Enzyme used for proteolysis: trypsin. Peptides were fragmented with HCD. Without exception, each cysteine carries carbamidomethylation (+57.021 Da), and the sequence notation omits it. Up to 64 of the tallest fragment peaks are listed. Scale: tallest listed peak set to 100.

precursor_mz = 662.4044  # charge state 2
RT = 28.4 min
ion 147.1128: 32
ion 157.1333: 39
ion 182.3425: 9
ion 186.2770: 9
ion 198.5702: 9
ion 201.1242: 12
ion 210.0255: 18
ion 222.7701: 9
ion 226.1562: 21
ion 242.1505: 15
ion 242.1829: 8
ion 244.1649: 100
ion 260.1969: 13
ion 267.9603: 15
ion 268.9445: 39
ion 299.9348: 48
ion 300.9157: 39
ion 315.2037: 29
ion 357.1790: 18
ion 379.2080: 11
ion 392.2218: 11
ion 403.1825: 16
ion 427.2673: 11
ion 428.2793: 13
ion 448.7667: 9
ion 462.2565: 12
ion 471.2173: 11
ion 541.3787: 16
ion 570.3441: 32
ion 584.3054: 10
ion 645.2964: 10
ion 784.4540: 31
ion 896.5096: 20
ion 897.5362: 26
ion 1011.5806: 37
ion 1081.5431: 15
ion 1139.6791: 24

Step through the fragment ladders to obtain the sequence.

The precursor's neutral mass is 1322.794 Da, given m/z 662.4044 and charge 2+.

y series | from C-terminus | start H2O + H+ (19.018):
y1 147.1128: +128.0950 = K
y2 244.1649: +97.0521 = P
y3 315.2037: +71.0388 = A
y4 428.2793: +113.0756 = L/I
y5 541.3787: +113.0994 = L/I
y7 784.4540: +243.0753 = a gap (could be D + Q, or E + N, in either order)
y8 897.5362: +113.0822 = L/I
y9 1011.5806: +114.0444 = N
y10 1139.6791: +128.0985 = K
Mass difference, last y ion to MH+: 184.12 = a gap (could be A + L/I, in either order)

b ions: N-terminus first, starting mass one proton (1.007):
b 427.2673: +426.2600 = an unassigned stretch
b 896.5096: +469.2423 = an unassigned stretch

So far the sequence reads <gap 184.12>KNL<gap 243.0753>LLAPK, with masses in place of the unread parts. Read L as L or I.

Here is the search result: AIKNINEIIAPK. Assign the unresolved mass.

AI weighs 184.121, for the gap of 184.12.
NE weighs 243.086, for the gap of 243.0753.
Its calculated mass is 1322.792 Da, and the precursor gives 1322.794.

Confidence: 99%
Fragment assignments:
- y1+, 147.1128
- y2+, 244.1649
- y3+, 315.2037
- y4+, 428.2793
- y5+, 541.3787
- y7+, 784.4540
- y8+, 897.5362
- y9+, 1011.5806
- y10+, 1139.6791
- y10++, 570.3441
- b4+, 427.2673
- b7++, 392.2218
- b8+, 896.5096
- b8++, 448.7667
- y2-H2O+, 226.1562
- a2+, 157.1333
- int INE, 357.1790
- int NINE, 471.2173